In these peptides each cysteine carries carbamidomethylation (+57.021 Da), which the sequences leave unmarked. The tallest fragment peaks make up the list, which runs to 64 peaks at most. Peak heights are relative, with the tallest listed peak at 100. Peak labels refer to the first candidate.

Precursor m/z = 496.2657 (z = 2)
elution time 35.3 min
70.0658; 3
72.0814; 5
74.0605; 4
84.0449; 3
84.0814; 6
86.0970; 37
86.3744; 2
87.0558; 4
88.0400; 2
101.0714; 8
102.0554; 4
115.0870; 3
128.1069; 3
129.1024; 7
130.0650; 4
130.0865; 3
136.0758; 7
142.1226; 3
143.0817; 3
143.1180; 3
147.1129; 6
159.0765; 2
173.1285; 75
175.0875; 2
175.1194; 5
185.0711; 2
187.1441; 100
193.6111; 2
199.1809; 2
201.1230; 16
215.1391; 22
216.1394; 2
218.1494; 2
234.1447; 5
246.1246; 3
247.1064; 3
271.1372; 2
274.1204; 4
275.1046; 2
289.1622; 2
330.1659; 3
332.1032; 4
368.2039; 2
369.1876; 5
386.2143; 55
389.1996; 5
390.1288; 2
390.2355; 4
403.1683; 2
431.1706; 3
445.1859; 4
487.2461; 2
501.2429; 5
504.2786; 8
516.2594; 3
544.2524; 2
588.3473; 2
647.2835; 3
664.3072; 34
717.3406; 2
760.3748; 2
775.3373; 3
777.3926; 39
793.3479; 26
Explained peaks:
72.08	imm. V
74.06	a1
84.08	imm. K-17
86.10	imm. L/I
87.06	imm. N
129.10	y1-18
130.09	y1-17
147.11	y1
187.14	a2
215.14	b2
234.14	y2
274.12	internal-IC
332.10	internal-CNG
389.20	y7(2+)
390.24	y4
431.17	internal-CNGV
445.19	internal-ICNG
487.25	y5-17
504.28	y5
647.28	y6-17
664.31	y6
777.39	y7
Likeliest peptide: TIICNGVSK (99%)
Modifications: only the fixed ones
Molecular formula: C41H74N12O14S
Calculated monoisotopic mass: 990.5168 Da
Share of listed intensity explained: 52%
Protein match: Aminotransferase (PBR_1101, D8E011)
Residues: 229-237
Neutral mass: 990.517 Da
Probable co-eluting peptide: SIEYDPNR/2 at m/z 497.24, with y1 175.12, b2 201.12, y2 289.16, b3 330.17, y3 386.21, y4 501.24, y6 793.35

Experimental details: The biological source of the sample is Segatella baroniae B14. Experimental condition: strain: B14; material: cells; medium: M2-B. For digestion, trypsin was used. Instrument and fragmentation method: Q Exactive HF, HCD.